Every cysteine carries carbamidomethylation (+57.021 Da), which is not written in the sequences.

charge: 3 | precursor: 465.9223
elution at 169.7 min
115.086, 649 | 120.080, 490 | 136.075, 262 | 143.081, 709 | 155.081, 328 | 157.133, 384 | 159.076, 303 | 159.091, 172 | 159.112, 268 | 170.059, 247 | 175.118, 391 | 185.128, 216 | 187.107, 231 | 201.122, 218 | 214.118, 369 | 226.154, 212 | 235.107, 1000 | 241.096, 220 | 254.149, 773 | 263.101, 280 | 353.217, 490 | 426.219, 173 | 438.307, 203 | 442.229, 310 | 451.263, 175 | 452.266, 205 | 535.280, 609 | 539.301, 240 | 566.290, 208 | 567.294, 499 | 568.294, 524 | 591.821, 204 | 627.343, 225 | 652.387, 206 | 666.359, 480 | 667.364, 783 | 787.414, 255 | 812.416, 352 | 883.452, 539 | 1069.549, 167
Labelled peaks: 143.081 is b2 | 115.086 is a2 | 535.280 is y9(2+) | 883.452 is y7 | 175.118 is y1 | 214.118 is b3 | 812.416 is y6 | 442.229 is y7(2+) | 539.301 is y4 | 627.343 is y11(2+) | 652.387 is y5 | 591.821 is y10(2+) | 426.219 is y3 | 1069.549 is y9
Putative peptide: AAALSVACLLNHR
Match probability: 99%
Molecular formula: C59H102N20O17S
Calculated monoisotopic mass: 1394.7453 Da
Error: -0.1 ppm
Intensity explained: 35%
Backbone bonds with an ion: 9 of 12

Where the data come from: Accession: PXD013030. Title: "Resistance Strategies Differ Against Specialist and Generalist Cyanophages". Sample details: organism: Synechococcus; treatment: cyanophage infection. For digestion, trypsin was used. Mass spectrometer Q Exactive, fragmentation HCD.